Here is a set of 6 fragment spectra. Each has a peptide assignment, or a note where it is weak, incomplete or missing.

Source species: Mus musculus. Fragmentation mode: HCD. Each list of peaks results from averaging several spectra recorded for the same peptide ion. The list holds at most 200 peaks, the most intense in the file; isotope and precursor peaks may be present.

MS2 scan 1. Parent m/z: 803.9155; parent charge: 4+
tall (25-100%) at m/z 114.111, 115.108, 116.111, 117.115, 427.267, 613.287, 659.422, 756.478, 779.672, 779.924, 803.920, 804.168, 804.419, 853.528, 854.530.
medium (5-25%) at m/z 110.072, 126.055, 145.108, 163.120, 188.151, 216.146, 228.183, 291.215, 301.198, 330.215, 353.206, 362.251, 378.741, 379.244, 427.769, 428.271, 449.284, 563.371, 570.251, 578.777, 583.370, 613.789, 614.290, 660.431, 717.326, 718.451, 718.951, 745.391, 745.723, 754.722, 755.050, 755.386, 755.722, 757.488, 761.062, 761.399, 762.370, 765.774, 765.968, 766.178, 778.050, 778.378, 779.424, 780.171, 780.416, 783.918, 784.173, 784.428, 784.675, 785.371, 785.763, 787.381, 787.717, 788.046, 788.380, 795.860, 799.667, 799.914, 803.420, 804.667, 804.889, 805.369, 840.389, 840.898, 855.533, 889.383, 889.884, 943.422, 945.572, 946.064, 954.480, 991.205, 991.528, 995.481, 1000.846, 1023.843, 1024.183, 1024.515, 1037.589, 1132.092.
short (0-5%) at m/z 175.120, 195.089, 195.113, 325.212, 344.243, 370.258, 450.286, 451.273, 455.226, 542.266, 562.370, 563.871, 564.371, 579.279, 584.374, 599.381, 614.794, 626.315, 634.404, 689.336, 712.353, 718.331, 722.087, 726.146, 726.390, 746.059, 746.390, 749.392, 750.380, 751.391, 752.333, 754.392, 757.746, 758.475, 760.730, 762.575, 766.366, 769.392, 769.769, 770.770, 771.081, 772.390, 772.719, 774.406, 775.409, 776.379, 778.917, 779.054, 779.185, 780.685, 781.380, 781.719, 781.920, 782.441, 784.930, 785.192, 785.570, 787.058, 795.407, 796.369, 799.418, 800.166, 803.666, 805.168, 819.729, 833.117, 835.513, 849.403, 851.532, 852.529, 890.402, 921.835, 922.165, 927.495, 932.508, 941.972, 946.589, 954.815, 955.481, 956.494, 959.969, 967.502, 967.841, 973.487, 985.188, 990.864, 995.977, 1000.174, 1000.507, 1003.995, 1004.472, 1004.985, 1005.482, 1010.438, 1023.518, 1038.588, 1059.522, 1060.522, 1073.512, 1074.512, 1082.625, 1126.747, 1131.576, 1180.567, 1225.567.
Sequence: (+144.10)-AHGC(+57.02)FPEGRS(+79.97)PTGAQPAAAK(+144.10)PPPLSAK(+144.10) (confidence 98%)
Calculated monoisotopic mass: 3211.6327 Da; Cleavages seen: 15 of 26; Stretches of unproven order: G3-F5, P6-E7, G8-R9, S10-Q15, P16-A17
Ions assigned:
- y7, 853.528
- reporter ion, 116.111
- reporter ion, 115.108
- reporter ion, 117.115
- y7 isotope, 854.530
- reporter ion, 114.111
- y6, 756.478
- b10-H3PO4++, 613.287
- prec++++ 2nd isotope, 804.419
- prec++++ isotope, 804.168
- prec++++, 803.920
- prec-H3PO4++++ 2nd isotope, 779.924
- y7++, 427.267
- y5, 659.422
- prec-H3PO4++++ isotope, 779.672
- b10-H3PO4++ isotope, 613.789
- b20+++, 787.381
- prec++++ 3rd isotope, 804.667
- prec-H3PO4++++, 779.424
- intact tag, 145.108
- b20+++ isotope, 787.717
- y6++, 378.741
- b20+++ 2nd isotope, 788.046
- prec-H3PO4++++ 3rd isotope, 780.171
- y1, 291.215
- y6 isotope, 757.488
- internal PAAAK(+144.10), 583.370
- y7 2nd isotope, 855.533
- y3, 449.284
- b5, 717.326
- y7++ isotope, 427.769
- b10-H3PO4++ 2nd isotope, 614.290
- y12++, 718.451
- immonium H, 110.072
- y12++ isotope, 718.951
- b15++ isotope, 889.884
- b2, 353.206
- prec-NH3++++ isotope, 799.914
- b15++, 889.383
- y5 isotope, 660.431
- y2, 362.251
- a1, 188.151
- y8++, 563.371
- prec-NH3++++, 799.667
- y6++ isotope, 379.244
- b20+++ 3rd isotope, 788.380
- b1, 216.146
- b15-H3PO4++, 840.389
- y5++, 330.215
- b15-H3PO4++ isotope, 840.898
- b7, 943.422
- b9++, 578.777
- b20-H3PO4++ isotope, 1132.092
- y7++ 2nd isotope, 428.271
- b19-H3PO4++, 995.481
- a5, 689.336
- prec-H2O++++, 799.418
- y8++ isotope, 563.871
- prec-NH3++++ 2nd isotope, 800.166
- b20-H3PO4++, 1131.576
- y4, 562.370
- internal PAAAK(+144.10) isotope, 584.374
- b5 isotope, 718.331
- internal PP, 195.113
- b20++, 1180.567
- y10++, 634.404
- b10-H3PO4++ 3rd isotope, 614.794
- y2-H2O, 344.243
- y3 isotope, 450.286
- y7-H2O, 835.513
- b19-H3PO4++ isotope, 995.977
- b9++ isotope, 579.279
- internal PTGAQ, 455.226
- b10-H3PO4, 1225.567
- internal K(+144.10)P, 370.258
- a2, 325.212
- internal K(+144.10)PPP, 564.371
- b21+++, 819.729
- b18-H3PO4++, 959.969
- internal HG, 195.089

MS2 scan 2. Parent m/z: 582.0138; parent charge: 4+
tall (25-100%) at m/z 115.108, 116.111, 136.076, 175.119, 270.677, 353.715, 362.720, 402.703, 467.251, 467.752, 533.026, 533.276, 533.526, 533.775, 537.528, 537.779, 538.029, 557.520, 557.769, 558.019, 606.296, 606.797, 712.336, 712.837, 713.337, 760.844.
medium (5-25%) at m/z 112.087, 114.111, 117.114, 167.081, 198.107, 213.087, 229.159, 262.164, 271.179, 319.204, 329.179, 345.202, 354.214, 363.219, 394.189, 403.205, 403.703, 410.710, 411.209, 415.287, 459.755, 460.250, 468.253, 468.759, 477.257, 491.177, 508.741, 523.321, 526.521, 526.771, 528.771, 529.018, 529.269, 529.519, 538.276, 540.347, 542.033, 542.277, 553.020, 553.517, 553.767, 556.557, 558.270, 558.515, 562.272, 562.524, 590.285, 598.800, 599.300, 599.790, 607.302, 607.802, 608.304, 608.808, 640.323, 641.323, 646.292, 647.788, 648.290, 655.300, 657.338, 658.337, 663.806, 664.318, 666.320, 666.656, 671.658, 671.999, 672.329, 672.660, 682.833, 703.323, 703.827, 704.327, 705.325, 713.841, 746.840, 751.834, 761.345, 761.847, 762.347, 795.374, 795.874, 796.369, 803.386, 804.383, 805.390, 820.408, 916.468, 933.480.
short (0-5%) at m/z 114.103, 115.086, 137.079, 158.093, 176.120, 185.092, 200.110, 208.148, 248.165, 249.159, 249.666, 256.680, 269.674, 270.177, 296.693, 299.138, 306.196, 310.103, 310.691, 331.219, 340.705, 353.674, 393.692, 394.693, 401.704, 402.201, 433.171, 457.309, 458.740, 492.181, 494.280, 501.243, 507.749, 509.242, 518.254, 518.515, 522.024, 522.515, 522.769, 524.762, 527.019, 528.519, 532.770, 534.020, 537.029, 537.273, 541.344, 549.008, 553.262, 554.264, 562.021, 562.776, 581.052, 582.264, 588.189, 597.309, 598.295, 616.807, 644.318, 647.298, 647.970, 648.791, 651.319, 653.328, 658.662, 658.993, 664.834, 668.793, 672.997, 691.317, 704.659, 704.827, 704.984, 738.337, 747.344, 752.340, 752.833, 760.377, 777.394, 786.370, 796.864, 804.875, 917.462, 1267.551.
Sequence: (+144.10)-RRT(+79.97)PS(+79.97)PDYDLYYYRR (confidence 99%)
Calculated monoisotopic mass: 2324.0262 Da; Cleavages seen: 11 of 14; Stretches of unproven order: R1-R2, T3-S5
Ions assigned:
- b3-H3PO4++, 270.677
- y6++, 467.251
- y10++, 712.336
- b5-H3PO4++, 402.703
- y6++ isotope, 467.752
- immonium Y, 136.076
- y10++ isotope, 712.837
- y8++, 606.296
- prec-H3PO4++++ isotope, 557.769
- y1, 175.119
- y8++ isotope, 606.797
- prec-H3PO4++++, 557.520
- reporter ion, 115.108
- y10++ 2nd isotope, 713.337
- reporter ion, 116.111
- prec-H3PO4++++ 2nd isotope, 558.019
- b3-H3PO4++ isotope, 271.179
- y4-NH3, 640.323
- b5-H3PO4++ isotope, 403.205
- y6++ 2nd isotope, 468.253
- b9-H3PO4++, 647.788
- b3-H3PO4, 540.347
- y12-H3PO4++, 795.374
- y8++ 3rd isotope, 607.802
- prec-H3PO4++++ 3rd isotope, 558.270
- y12-H3PO4++ isotope, 795.874
- b5-H3PO4, 804.383
- y5-NH3, 803.386
- b9-H3PO4++ isotope, 648.290
- y6++ 3rd isotope, 468.759
- y3-NH3, 477.257
- y8++ 2nd isotope, 607.302
- y4-NH3 isotope, 641.323
- y10++ 3rd isotope, 713.841
- y9++ isotope, 664.318
- b2++, 229.159
- immonium R-NH3, 112.087
- reporter ion, 117.114
- internal PDYD, 491.177
- b5-H3PO4 isotope, 805.390
- y5++, 410.710
- y4++, 329.179
- b8-H3PO4++, 590.285
- b7-H3PO4++, 508.741
- y10-NH3++, 703.827
- internal YYYR, 646.292
- internal PD, 213.087
- y11-H3PO4++, 746.840
- reporter ion, 114.111
- y9++, 663.806
- y4, 657.338
- y6, 933.480
- y12-H3PO4++ 2nd isotope, 796.369
- b5-H3PO4++ 2nd isotope, 403.703
- b4-H3PO4++, 319.204
- y10-NH3++ isotope, 704.327
- y10-H2O++, 703.323
- y6-NH3, 916.468
- y9-NH3++, 655.300
- y5++ isotope, 411.209
- y5, 820.408
- b3-H3PO4 isotope, 541.344
- y7++, 524.762
- y3, 494.280
- internal PD-CO, 185.092
- immonium Y isotope, 137.079
- y5-NH3++, 402.201
- y10-NH3++ 2nd isotope, 704.827
- y11-H3PO4++ isotope, 747.344
- internal YYYR isotope, 647.298
- y6-NH3 isotope, 917.462
- y1-NH3, 158.093
- b9-H3PO4++ 2nd isotope, 648.791
- b7-H3PO4++ isotope, 509.242
- b2, 457.309
- y6-NH3++, 458.740
- internal PDYD isotope, 492.181
- y1 isotope, 176.120
- y12-H3PO4++ 3rd isotope, 796.864
- reporter ion, 114.103
- y2, 331.219

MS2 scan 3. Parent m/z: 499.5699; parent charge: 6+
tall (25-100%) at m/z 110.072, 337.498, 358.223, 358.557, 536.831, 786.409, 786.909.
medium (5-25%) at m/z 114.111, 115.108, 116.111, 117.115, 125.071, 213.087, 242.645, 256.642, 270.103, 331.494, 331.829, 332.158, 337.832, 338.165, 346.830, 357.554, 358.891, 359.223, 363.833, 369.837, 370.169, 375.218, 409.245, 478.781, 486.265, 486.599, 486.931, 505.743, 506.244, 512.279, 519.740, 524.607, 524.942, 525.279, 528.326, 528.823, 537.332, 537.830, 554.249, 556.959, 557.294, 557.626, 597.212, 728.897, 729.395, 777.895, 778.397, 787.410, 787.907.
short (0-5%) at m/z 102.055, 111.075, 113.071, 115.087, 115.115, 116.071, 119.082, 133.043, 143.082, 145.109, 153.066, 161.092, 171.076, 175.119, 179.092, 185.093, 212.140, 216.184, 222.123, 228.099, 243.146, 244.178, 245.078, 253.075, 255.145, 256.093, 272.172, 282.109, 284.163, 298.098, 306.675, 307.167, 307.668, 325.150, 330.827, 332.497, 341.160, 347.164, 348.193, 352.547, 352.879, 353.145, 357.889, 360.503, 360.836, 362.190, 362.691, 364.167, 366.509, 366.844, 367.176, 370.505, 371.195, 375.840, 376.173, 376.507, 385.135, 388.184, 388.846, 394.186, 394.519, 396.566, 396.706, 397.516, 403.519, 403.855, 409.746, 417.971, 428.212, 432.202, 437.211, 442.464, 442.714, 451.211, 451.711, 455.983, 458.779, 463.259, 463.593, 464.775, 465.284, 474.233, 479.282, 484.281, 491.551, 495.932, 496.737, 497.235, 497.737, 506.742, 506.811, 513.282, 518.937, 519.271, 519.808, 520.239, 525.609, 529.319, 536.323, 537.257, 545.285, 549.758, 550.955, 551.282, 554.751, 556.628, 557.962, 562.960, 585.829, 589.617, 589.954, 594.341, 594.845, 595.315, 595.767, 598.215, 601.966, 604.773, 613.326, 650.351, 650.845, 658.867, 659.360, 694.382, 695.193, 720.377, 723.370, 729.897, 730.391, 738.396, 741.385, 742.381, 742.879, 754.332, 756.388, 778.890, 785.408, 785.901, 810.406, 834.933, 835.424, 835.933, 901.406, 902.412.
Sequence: (+144.10)-VMHTQC(+57.02)HSTPDS(+79.97)AEDVRK(+144.10)LC(+57.02)PR (confidence 95%)
Calculated monoisotopic mass: 2991.3758 Da; Cleavages seen: 18 of 21; Stretches of unproven order: P10-S12, V16-R17
Ions assigned:
- y7+++, 358.223
- y7+++ isotope, 358.557
- immonium H, 110.072
- y7++, 536.831
- y12-H3PO4++, 786.409
- y12-H3PO4++ isotope, 786.909
- y7+++ 2nd isotope, 358.891
- y7++ isotope, 537.332
- reporter ion, 115.108
- y12-H3PO4++ 2nd isotope, 787.410
- reporter ion, 114.111
- reporter ion, 116.111
- reporter ion, 117.115
- b7++, 519.740
- y7++ 2nd isotope, 537.830
- y11-H3PO4++, 728.897
- y11-H3PO4++ isotope, 729.395
- internal PD, 213.087
- b8-H2O++, 554.249
- y7+++ 3rd isotope, 359.223
- y5++, 409.245
- internal C(+57.02)H-CO, 270.103
- b2, 375.218
- b3++, 256.642
- b7+++, 346.830
- y6-NH3++, 478.781
- b3, 512.279
- y12-H3PO4++ 3rd isotope, 787.907
- y10+++, 463.259
- a3, 484.281
- y11-H3PO4++ 2nd isotope, 729.897
- b8-H2O++ isotope, 554.751
- b1, 244.178
- b5, 741.385
- intact tag, 145.109
- b6++, 451.211
- y13-H3PO4++, 834.933
- internal C(+57.02)H, 298.098
- immonium E, 102.055
- y8-NH3++, 585.829
- y13-H3PO4++ isotope, 835.424
- y9++, 658.867
- b6, 901.406
- prec-NH3^6, 496.737
- internal C(+57.02)HS, 385.135
- b8+++, 375.840
- b7+++ isotope, 347.164
- b9-H2O++, 604.773
- y2-NH3, 255.145
- y8++ isotope, 594.845
- y9++ isotope, 659.360
- y8+++, 396.566
- y13+++, 589.617
- b4, 613.326
- internal PD-CO, 185.093
- y8++, 594.341
- y5++ isotope, 409.746
- immonium C(cam), 133.043
- y2, 272.172
- b5++, 371.195
- y1, 175.119
- y10+++ isotope, 463.593
- y6-NH3++ isotope, 479.282
- immonium H isotope, 111.075
- b8+++ isotope, 376.173
- b7++ isotope, 520.239
- b6 isotope, 902.412
- b3 isotope, 513.282
- b5-H2O, 723.370
- b6++ isotope, 451.711
- b4++, 307.167
- y10++, 694.382
- y11-H3PO4++ 3rd isotope, 730.391
- y4, 545.285
- y3, 432.202
- b5 isotope, 742.381
- y13+++ isotope, 589.954
- y9-NH3++, 650.351
- b8+++ 2nd isotope, 376.507
- b4-H2O, 595.315
- b5-H2O++, 362.190
- internal PDS(+79.97)AED, 695.193
- a1, 216.184
- y9-NH3++ isotope, 650.845
- y13-H3PO4++ 2nd isotope, 835.933
- b12-H3PO4++, 754.332
- reporter ion, 115.115
- internal HTQ, 367.176
- internal ED, 245.078

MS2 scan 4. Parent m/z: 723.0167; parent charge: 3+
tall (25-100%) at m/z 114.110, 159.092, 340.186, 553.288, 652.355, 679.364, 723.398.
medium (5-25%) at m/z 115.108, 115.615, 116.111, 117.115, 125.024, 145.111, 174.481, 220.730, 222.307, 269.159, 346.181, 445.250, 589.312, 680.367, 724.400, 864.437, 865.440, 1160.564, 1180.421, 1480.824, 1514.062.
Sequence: (+144.10)-FGGFVAWNS(+79.97)LGQPHVNGR (confidence 90%)
Calculated monoisotopic mass: 2166.0282 Da; Cleavages seen: 6 of 17; Stretches of unproven order: F1-F4, A6-L10, G11-Q12, P13-H14, N16-R18
Ions assigned:
- y6, 679.364
- y6++, 340.186
- immonium W, 159.092
- b5, 652.355
- b4, 553.288
- reporter ion, 114.110
- y4, 445.250
- reporter ion, 116.111
- y6 isotope, 680.367
- y8, 864.437
- y3, 346.181
- reporter ion, 115.108
- reporter ion, 117.115
- intact tag, 145.111
- y8 isotope, 865.440

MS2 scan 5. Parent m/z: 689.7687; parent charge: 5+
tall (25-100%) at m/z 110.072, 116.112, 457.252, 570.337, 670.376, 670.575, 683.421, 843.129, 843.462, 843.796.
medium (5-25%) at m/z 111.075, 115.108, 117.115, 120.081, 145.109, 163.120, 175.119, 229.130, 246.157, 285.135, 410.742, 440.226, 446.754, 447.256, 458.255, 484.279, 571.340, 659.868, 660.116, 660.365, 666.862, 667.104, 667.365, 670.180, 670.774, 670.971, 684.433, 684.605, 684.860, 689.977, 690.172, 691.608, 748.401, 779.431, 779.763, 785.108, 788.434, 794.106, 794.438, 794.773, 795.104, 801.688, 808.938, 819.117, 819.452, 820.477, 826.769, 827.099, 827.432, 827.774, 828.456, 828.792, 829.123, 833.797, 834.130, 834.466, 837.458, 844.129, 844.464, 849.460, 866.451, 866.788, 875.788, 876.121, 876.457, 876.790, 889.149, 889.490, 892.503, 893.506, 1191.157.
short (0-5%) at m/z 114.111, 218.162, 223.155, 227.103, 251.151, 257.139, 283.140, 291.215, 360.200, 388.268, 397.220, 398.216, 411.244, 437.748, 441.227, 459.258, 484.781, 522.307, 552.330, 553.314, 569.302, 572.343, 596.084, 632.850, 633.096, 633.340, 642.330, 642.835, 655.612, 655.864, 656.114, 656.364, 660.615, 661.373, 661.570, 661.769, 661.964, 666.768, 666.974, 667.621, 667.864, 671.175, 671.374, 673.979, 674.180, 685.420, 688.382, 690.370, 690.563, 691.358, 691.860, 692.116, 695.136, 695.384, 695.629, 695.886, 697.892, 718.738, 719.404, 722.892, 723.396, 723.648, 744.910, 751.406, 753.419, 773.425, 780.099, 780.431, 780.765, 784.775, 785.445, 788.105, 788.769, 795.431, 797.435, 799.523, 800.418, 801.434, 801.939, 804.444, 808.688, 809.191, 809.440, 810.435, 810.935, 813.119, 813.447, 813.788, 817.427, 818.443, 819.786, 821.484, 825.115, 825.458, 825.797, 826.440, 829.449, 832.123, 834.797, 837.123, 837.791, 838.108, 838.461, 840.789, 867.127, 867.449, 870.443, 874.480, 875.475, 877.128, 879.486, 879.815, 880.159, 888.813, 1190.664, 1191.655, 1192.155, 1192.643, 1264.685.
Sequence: (+144.10)-TIYVRDPTS(+79.97)NK(+144.10)QQRPVPEFHLLPGQR (confidence 60%); or (+144.10)-TIYVRDPT(+79.97)SNK(+144.10)QQRPVPEFHLLPGQR (confidence 25%)
Ions assigned, assuming the first:
- immonium H, 110.072
- y4, 457.252
- y5, 570.337
- y6, 683.421
- reporter ion, 116.112
- prec-H3PO4^5 2nd isotope, 670.575
- prec-H3PO4^5 isotope, 670.376
- y4 isotope, 458.255
- immonium F, 120.081
- b19+++ isotope, 876.121
- prec-H3PO4^5 3rd isotope, 670.774
- b19+++ 2nd isotope, 876.457
- prec-H3PO4^5, 670.180
- b6++, 446.754
- y6 isotope, 684.433
- b19+++, 875.788
- y5 isotope, 571.340
- reporter ion, 117.115
- b18+++ isotope, 827.099
- b6, 892.503
- y4-NH3, 440.226
- b18+++, 826.769
- y1, 175.119
- b19+++ 3rd isotope, 876.790
- y8++, 484.279
- y7++, 410.742
- internal FH, 285.135
- reporter ion, 115.108
- b18+++ 2nd isotope, 827.432
- b18+++ 3rd isotope, 827.774
- b6++ isotope, 447.256
- y14-H2O++, 828.456
- b6 isotope, 893.506
- intact tag, 145.109
- immonium H isotope, 111.075
- y7, 820.477
- b1, 246.157
- b18-H3PO4++ isotope, 1191.157
- y4++, 229.130
- y8++ isotope, 484.781
- b18-H3PO4++, 1190.664
- y12++, 695.384
- internal HL, 251.151
- reporter ion, 114.111
- internal PE, 227.103
- a1, 218.162
- internal FHL, 398.216
- y4 2nd isotope, 459.258
- y7++ isotope, 411.244
- y5 2nd isotope, 572.343
- y7 isotope, 821.484
- internal FH-CO, 257.139
- internal PGQ, 283.140
- y3, 360.200
- b6-H2O++, 437.748
- y5-NH3, 553.314
- b18-H3PO4++ 2nd isotope, 1191.655
- b18-H3PO4++ 3rd isotope, 1192.155
- internal HL-CO, 223.155
- b3, 522.307
- internal K(+144.10)QQR, 685.420
- y4-NH3 isotope, 441.227
- b16+++, 751.406
- y12++ isotope, 695.886

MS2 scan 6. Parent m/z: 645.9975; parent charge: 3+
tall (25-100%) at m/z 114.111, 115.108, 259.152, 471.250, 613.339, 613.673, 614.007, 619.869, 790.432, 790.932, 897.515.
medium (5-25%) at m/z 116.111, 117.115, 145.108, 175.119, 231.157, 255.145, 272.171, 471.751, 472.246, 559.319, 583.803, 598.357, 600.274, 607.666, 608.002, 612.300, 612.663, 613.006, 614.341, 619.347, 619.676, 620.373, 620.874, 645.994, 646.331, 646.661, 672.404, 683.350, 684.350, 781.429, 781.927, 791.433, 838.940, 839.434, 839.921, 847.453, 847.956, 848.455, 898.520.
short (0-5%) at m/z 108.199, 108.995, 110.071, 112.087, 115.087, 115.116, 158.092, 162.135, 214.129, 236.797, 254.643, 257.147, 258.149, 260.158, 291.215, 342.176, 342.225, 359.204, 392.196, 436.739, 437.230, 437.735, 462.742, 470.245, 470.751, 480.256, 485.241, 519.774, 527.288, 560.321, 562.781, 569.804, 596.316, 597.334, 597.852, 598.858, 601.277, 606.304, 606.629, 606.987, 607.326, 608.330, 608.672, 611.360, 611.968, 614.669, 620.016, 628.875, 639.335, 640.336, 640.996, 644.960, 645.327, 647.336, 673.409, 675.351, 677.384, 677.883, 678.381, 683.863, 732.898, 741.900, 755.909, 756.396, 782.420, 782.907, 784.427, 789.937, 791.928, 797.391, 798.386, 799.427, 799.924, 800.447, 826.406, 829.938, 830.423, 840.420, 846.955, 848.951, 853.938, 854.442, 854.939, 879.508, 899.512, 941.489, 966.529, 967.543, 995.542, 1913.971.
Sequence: (+144.10)-NPEDK(+144.10)S(+79.97)PQLSLSPR (confidence 99%)
Calculated monoisotopic mass: 1934.9706 Da; Cleavages seen: 9 of 13; Stretches of unproven order: P2-D4, P7-Q8, S10-L11
Ions assigned:
- prec-H3PO4+++ isotope, 613.673
- prec-H3PO4+++, 613.339
- y13-H3PO4++, 790.432
- y13-H3PO4++ isotope, 790.932
- reporter ion, 115.108
- prec-H3PO4+++ 2nd isotope, 614.007
- b6-H3PO4++, 471.250
- reporter ion, 114.111
- b1, 259.152
- y8, 897.515
- y10-H3PO4++, 619.869
- b6-H3PO4++ isotope, 471.751
- reporter ion, 116.111
- y8 isotope, 898.520
- reporter ion, 117.115
- y10-H3PO4++ isotope, 620.373
- prec+++, 645.994
- intact tag, 145.108
- prec+++ isotope, 646.331
- y13-H3PO4++ 2nd isotope, 791.433
- prec-H3PO4+++ 3rd isotope, 614.341
- y6, 672.404
- b4, 600.274
- y5, 559.319
- b6-H3PO4++ 2nd isotope, 472.246
- a1, 231.157
- b8-H3PO4++, 583.803
- prec+++ 2nd isotope, 646.661
- y10-H3PO4++ 2nd isotope, 620.874
- y2-NH3, 255.145
- y2, 272.171
- y1, 175.119
- y11-H3PO4++ isotope, 677.883
- y13-H3PO4++ 3rd isotope, 791.928
- y8 2nd isotope, 899.512
- y11-H3PO4++, 677.384
- y3, 359.204
- b5++, 436.739
- y11-H3PO4++ 2nd isotope, 678.381
- y9-H3PO4, 966.529
- y5 isotope, 560.321
- b4 isotope, 601.277
- reporter ion, 115.116
- y6 isotope, 673.409
- b1 isotope, 260.158
- b6-H3PO4, 941.489
- y3-NH3, 342.176
- immonium R-NH3, 112.087
- y12-H3PO4++, 741.900
- y9-H3PO4 isotope, 967.543
- b10-H3PO4++, 683.863
- b7-H3PO4++, 519.774
- y8-H2O, 879.508
- y1-NH3, 158.092